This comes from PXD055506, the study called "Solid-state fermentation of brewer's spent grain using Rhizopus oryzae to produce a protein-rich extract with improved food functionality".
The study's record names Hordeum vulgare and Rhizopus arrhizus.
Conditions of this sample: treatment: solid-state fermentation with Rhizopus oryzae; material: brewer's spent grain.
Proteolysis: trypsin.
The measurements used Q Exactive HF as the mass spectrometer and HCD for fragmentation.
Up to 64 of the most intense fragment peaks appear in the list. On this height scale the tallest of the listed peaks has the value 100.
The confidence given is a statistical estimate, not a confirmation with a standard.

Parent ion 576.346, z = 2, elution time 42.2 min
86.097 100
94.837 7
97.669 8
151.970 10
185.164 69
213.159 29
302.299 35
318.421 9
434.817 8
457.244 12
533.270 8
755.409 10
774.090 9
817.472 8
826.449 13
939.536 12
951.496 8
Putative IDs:
1. VILANALYFK, 0.45
2. VILANAIYFK, 0.45
Mass alone cannot separate the I and L versions.
Identified fragments for the leading candidate:
- 86.097: imm(L/I)
- 185.164: a(2)
- 213.159: b(2)
- 457.244: y(3)
- 755.409: y(6)
- 826.449: y(7)
- 939.536: y(8)